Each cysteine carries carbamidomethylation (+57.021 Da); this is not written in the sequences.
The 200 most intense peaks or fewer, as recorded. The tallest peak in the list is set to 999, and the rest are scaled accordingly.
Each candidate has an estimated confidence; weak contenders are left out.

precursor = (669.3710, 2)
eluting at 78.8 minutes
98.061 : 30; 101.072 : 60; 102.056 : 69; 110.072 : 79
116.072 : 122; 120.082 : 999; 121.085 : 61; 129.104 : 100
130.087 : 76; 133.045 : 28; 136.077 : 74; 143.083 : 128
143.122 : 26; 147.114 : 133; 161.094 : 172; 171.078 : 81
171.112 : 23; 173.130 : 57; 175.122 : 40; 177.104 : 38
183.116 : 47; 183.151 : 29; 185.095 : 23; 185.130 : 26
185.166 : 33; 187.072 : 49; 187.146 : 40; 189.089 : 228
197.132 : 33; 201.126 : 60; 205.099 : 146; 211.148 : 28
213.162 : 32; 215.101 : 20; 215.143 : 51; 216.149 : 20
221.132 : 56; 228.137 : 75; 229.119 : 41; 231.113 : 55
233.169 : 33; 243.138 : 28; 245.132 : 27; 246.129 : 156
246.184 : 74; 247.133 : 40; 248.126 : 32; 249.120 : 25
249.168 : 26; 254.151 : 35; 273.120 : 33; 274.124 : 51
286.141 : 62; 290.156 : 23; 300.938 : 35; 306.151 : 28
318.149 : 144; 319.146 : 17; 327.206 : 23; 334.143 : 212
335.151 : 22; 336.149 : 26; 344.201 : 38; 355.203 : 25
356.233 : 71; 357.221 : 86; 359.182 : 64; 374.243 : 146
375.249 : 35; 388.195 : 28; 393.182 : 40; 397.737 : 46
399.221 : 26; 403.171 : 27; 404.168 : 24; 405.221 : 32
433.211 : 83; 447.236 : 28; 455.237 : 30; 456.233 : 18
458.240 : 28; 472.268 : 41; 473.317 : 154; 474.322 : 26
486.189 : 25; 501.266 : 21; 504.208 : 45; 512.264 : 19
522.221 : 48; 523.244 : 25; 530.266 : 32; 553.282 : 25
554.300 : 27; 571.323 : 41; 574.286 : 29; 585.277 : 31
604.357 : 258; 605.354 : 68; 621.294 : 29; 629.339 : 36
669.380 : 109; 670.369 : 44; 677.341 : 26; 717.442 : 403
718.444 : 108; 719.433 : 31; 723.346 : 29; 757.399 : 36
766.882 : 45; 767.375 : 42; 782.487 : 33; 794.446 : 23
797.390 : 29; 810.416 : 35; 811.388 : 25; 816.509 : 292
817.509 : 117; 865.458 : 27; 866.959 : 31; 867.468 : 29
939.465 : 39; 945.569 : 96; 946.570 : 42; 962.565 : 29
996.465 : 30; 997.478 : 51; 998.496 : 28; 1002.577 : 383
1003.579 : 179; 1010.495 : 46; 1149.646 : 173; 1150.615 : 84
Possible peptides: {"STFGEVLMVQVK": "secure, 99%"}
PTMs: none | Formula: C60H100N14O18S | Share of listed intensity explained: 63% | Backbone bonds with an ion: 10 of 11 | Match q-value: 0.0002 | Taxon: Homo sapiens | Termini: one end was not made by the enzyme
Marked peaks:
- immonium Q, 101.072
- immonium E, 102.056
- immonium F, 120.082
- immonium F 13C, 121.085
- y1-H2O+, 129.104
- y1-NH3+, 130.087
- y1+, 147.114
- a2+, 161.094
- b2-H2O+, 171.078
- int(FG-CO), 177.104
- int(VL-CO), 185.166
- int(GE), 187.072
- b2+, 189.089
- int(EV-CO), 201.126
- int(FG), 205.099
- int(VL), 213.162
- int(VQ), 228.137
- int(EV), 229.119
- y2+, 246.184
- int(GEV), 286.141
- int(TFG), 306.151
- b3-H2O+, 318.149
- int(VQV), 327.206
- int(FGE), 334.143
- int(VLM), 344.201
- y3-H2O+, 356.233
- y3-NH3+, 357.221
- int(MVQ), 359.182
- y3+, 374.243
- y3+ 13C, 375.249
- b4+, 393.182
- int(FGEV), 433.211
- int(LMVQ), 472.268
- y4+, 473.317
- y4+ 13C, 474.322
- b5-H2O+, 504.208
- b5+, 522.221
- y5+, 604.357
- b6+, 621.294
- y6+, 717.442
- y6+ 13C, 718.444
- y7+, 816.509
- y7+ 13C, 817.509
- y9+, 1002.577
- y9+ 13C, 1003.579
- y10+, 1149.646

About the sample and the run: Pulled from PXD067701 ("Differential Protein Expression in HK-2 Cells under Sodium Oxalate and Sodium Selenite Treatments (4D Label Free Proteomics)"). The sample material stems from Homo sapiens. Conditions of this sample: strain: HK-2; material: cells. Proteins were subjected to digestion with trypsin. Instrument: Q Exactive, HCD.